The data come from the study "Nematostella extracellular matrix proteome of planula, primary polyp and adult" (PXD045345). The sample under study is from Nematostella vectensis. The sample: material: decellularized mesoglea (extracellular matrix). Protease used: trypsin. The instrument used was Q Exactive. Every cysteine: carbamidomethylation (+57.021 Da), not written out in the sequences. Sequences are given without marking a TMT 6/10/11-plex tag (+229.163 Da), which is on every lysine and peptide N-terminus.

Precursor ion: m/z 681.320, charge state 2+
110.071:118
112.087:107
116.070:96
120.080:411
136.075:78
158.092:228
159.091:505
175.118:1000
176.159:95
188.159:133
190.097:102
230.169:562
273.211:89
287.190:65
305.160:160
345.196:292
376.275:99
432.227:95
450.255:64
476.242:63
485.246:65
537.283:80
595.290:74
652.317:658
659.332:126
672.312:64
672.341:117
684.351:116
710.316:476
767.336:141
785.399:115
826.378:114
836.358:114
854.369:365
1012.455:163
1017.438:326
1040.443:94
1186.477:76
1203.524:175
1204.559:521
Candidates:
1) DSYDGSWFR	0.99
Mods: only the fixed ones; Explained intensity: 72%; Cleavages seen: 8 of 8; Precursor neutral mass: 1360.625 Da
Ions assigned: 112.087 imm. R-NH3; 120.080 imm. F; 136.075 imm. Y; 158.092 y1-NH3; 159.091 imm. W; 175.118 y1; 230.169 intact tag; 305.160 y2-NH3; 345.196 b1; 432.227 b2; 595.290 b3; 652.317 y5; 672.312 parent-H2O++; 710.316 b4; 767.336 b5; 826.378 a6; 836.358 b6-H2O; 854.369 b6; 1012.455 a7; 1017.438 y8; 1040.443 b7